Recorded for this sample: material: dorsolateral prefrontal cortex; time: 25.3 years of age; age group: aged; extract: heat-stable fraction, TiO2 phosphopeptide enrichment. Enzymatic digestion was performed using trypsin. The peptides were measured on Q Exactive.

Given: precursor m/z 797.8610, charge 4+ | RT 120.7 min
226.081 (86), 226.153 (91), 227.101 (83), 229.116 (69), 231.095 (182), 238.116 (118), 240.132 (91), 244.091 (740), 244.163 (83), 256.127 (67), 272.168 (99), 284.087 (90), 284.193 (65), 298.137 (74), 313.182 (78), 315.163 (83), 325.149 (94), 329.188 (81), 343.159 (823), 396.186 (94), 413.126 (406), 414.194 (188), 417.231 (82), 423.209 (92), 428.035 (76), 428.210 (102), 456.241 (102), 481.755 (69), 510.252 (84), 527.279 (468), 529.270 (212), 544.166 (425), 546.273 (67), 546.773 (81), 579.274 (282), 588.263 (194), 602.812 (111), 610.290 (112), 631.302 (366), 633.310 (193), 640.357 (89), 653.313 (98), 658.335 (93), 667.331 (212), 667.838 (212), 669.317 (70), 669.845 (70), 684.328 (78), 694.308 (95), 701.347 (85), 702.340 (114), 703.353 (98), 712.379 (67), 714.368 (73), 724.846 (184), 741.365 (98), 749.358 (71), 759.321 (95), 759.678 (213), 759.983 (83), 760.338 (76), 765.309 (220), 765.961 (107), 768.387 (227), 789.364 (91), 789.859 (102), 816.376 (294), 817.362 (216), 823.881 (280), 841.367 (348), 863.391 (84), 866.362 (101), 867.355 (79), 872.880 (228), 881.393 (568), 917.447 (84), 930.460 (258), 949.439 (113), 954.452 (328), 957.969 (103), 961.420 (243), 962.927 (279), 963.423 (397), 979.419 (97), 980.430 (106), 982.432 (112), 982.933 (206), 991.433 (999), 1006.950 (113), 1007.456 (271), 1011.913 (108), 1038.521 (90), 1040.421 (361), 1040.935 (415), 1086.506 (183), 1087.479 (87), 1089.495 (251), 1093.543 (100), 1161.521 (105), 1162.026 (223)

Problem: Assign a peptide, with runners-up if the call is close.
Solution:
1. NEVIAIESGPVGYDS[Phospho]EDELEESRGTLGSR (very strong, 99%)

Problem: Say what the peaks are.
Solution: b2-H2O 226.081 | b2 244.091 | int. VIA 284.193 | a3 315.163 | b3-H2O 325.149 | b3 343.159 | y8 2+ 417.231 | b4 456.241 | y9 2+ 481.755 | b5-NH3 510.252 | b5 527.279 | y10 2+ 546.273 | y10 2+ isotope 546.773 | y11 2+ 602.812 | b6 640.357 | y12-H2O 2+ 658.335 | y12 2+ 667.331 | y12 2+ isotope 667.838 | y13 2+ 724.846 | y20 3+ 759.321 | y14 2+ 789.364 | y14 2+ isotope 789.859 | y15-H3PO4 2+ 823.881 | y15 2+ 872.880 | y16-H3PO4 2+ 881.393 | y17-H3PO4 2+ 962.927 | y17-H3PO4 2+ isotope 963.423 | y27 3+ 982.432 | y18-H3PO4 2+ 991.433 | y17 2+ 1011.913 | y18 2+ 1040.421 | y20-H3PO4 2+ 1089.495 | y22-H3PO4 2+ 1161.521 | y22-H3PO4 2+ isotope 1162.026